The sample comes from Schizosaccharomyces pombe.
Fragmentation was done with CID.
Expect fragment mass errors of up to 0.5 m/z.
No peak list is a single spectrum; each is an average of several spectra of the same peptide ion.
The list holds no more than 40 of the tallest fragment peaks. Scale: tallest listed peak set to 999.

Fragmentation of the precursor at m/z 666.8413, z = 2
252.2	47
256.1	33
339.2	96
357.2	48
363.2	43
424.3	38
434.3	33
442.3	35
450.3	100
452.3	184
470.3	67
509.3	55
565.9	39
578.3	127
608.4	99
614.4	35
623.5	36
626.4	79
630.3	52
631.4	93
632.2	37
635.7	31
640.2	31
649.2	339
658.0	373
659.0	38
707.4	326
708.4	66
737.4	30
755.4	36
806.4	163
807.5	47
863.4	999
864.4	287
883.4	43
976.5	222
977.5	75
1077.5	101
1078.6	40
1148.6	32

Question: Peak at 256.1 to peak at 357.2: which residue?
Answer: A gap of 101.1 fits threonine (T), residue mass 101.0.

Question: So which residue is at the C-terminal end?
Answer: Arginine [R].

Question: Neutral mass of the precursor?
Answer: Evaluating 2 × (m/z − 1.00728) gives 1331.668 Da.

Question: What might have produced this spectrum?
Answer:
* SPATIGVEQSTSR (high, 99%)

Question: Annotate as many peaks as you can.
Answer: b3 = 256.1 | b4-18 = 339.2 | b4 = 357.2 | y3 = 363.2 | a5 = 442.3 | y4 = 450.3 | b5-18 = 452.3 | b5 = 470.3 | b6-18 = 509.3 | y5 = 578.3 | b7-18 = 608.4 | y12^2 = 623.5 | b7 = 626.4 | precursor-18^2 = 658.0 | y6 = 707.4 | y6 isotope = 708.4 | b8-18 = 737.4 | b8 = 755.4 | y7 = 806.4 | y7 isotope = 807.5 | y8 = 863.4 | y8 isotope = 864.4 | b9 = 883.4 | y9 = 976.5 | y9 isotope = 977.5 | y10 = 1077.5 | y10 isotope = 1078.6 | y11 = 1148.6